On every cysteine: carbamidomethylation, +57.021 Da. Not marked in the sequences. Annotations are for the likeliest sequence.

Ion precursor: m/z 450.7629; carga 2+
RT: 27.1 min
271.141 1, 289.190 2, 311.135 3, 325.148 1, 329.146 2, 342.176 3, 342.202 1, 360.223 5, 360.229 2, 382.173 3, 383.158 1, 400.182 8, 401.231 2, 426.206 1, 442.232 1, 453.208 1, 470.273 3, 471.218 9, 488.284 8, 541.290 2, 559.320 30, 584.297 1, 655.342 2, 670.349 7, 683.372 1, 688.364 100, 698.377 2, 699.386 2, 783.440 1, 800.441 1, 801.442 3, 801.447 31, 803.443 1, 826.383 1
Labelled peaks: 289.190 -> y3 +AAK; 360.223 -> y4 +A; 488.284 -> y5 +Q; 559.320 -> y6 +A; 688.364 -> y7 +E; 801.447 -> y8 +L; 401.231 -> y8++; 342.202 -> b3 +VLE; 683.372 -> b7; 670.349 -> y7-H2O; 783.440 -> y8-H2O; 271.141 -> int(AQA); 311.135 -> int(EAQ-H2O); 329.146 -> int(EAQ); 342.176 -> int(AQAA); 400.182 -> int(EAQA); 442.232 -> int(LEAQ)
Best match: VLEAQAAAK - confident
Modified residues: none; Formula: C39H69N11O13; Matched intensity: 85%; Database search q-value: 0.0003

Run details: The proteins were cleaved with trypsin. The peptides were measured on timsTOF HT.